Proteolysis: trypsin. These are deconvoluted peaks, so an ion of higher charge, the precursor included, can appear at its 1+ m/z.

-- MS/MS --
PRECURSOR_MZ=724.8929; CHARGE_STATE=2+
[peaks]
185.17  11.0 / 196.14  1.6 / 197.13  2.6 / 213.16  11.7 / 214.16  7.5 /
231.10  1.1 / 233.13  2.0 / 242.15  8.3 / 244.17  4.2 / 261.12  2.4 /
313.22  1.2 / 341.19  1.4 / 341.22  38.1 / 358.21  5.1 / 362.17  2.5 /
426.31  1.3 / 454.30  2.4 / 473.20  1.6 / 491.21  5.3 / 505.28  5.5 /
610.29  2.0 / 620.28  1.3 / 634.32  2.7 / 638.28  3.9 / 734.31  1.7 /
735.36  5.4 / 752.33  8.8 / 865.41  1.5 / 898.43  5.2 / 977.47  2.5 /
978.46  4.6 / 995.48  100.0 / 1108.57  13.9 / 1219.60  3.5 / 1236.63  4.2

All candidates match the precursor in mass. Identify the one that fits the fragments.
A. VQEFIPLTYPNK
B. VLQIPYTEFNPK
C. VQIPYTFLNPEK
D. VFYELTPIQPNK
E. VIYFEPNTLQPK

The peptide is VLQIPYTEFNPK (B).

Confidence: 99%
Assigned peaks: 244.17 is y2, 358.21 is y3, 505.28 is y4, 634.32 is y5, 735.36 is y6, 898.43 is y7, 995.48 is y8, 1108.57 is y9, 1236.63 is y10, 213.16 is b2, 341.22 is b3, 454.30 is b4, 341.19 is y3-NH3, 977.47 is y8-H2O, 978.46 is y8-NH3, 1219.60 is y10-NH3, 185.17 is a2, 313.22 is a3, 426.31 is a4, 214.16 is internal LQ-CO, 231.10 is internal TE, 233.13 is internal PY-CO, 242.15 is internal LQ, 261.12 is internal PY, 362.17 is internal PYT, 491.21 is internal PYTE, 638.28 is internal PYTEF, 752.33 is internal PYTEFN